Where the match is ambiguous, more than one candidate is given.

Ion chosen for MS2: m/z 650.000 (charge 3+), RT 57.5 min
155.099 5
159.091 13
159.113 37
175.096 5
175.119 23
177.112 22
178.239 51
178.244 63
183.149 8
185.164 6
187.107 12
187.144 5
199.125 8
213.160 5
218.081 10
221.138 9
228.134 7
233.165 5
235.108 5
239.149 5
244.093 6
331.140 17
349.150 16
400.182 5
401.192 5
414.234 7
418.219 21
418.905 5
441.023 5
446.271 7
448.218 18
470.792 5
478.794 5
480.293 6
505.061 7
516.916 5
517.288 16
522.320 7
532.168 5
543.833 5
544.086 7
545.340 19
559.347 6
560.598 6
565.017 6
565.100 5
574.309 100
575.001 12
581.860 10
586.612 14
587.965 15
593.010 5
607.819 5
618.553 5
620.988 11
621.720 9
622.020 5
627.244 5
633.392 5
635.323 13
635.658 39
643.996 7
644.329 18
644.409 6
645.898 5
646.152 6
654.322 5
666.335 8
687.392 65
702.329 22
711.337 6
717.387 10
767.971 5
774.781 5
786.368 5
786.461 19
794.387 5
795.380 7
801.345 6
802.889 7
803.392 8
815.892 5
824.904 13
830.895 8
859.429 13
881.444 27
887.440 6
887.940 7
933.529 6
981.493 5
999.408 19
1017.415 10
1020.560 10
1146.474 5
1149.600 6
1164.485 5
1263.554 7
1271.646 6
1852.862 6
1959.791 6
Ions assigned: none made
Plausible peptides: none found

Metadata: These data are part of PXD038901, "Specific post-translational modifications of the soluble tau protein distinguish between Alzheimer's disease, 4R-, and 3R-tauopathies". The sample material stems from Homo sapiens. Experimental condition: material: post mortem brain cortex. Protein cleavage by trypsin. Setup: Orbitrap Fusion Lumos, HCD.